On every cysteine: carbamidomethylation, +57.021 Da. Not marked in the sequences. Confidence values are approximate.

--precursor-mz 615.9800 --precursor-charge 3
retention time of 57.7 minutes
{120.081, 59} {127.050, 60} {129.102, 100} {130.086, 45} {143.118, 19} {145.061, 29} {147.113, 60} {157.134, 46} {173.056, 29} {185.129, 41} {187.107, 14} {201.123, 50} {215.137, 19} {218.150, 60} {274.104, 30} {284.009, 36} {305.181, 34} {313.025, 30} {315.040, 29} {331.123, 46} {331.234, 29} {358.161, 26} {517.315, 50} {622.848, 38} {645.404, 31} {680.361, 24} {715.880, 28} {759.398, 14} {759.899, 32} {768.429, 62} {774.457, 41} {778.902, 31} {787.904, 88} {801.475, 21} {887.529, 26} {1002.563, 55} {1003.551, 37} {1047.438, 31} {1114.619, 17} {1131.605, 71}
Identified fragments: y1 +K 147.113; y2 +A 218.150; y3 +L 331.234; y4 +W 517.315; y5 +K 645.404; y6 +E 774.457; y7 +L 887.529; y8 +D 1002.563; y9 +Q[Deamidated] 1131.605; y10++ +I 622.848; y11++ +D 680.361; y12++ +A 715.880; y13++ +S 759.398; y14++ +G 787.904; b2 +GD 173.056; y1-H2O 129.102; y1-NH3 130.086; y2-NH3 201.123; y14-H2O++ 778.902; a2 145.061; int. LA-CO 157.134; int. LA 185.129; int. SAD 274.104; int. GSAD 331.123; int. DIQ[Deamidated] 358.161
Proposed peptides:
1. GDVGSADIQ[Deamidated]DLEKWLAK, 99%
PTMs: deamidation on Q9
Molecular formula: C81H128N20O29
Monoisotopic mass: 1844.9156 Da
Explained intensity: 68%
Bonds covered: 15 of 16
Protein: Signal recognition particle receptor subunit beta (SRPRB, Q9Y5M8)
Taxon: Homo sapiens
Precursor neutral mass: 1844.918 Da
Order not fixed by the main ion series: G1-D2

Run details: The sample comes from Homo sapiens. Protein digestion was performed with trypsin. Ions fragmented via HCD.